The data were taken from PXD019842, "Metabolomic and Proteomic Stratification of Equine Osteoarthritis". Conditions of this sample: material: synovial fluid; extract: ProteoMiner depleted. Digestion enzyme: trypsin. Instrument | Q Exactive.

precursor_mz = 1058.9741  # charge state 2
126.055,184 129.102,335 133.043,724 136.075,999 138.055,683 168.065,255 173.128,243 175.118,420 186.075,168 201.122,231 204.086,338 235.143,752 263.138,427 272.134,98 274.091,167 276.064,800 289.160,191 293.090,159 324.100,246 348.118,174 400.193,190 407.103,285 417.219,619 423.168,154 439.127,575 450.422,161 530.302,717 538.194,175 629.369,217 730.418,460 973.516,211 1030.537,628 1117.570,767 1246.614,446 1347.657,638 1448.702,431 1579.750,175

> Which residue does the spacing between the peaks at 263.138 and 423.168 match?
A residue mass of 160.031, that of cysteine (C) with carbamidomethylation, matches the observed gap of 160.030.

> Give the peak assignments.
133.043: imm(C(cam)), 136.075: imm(Y), 173.128: internal-TV-CO, 175.118: y1, 201.122: internal-TV, 235.143: a2, 263.138: b2, 272.134: y2-NH3, 276.064: internal-C[Carbamidomethyl]D, 289.160: y2, 324.100: internal-YC[Carbamidomethyl], 348.118: internal-DMT, 400.193: y3-NH3, 407.103: internal-C[Carbamidomethyl]DM, 417.219: y3, 423.168: b3, 439.127: internal-YC[Carbamidomethyl]D, 530.302: y4, 538.194: b4, 629.369: y5, 730.418: y6, 973.516: y8, 1030.537: y9, 1117.570: y10, 1246.614: y11, 1347.657: y12, 1448.702: y13, 1579.750: y14

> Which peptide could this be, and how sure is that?
#1 VYC[Carbamidomethyl]DMTTESGGWTVIQNR | very high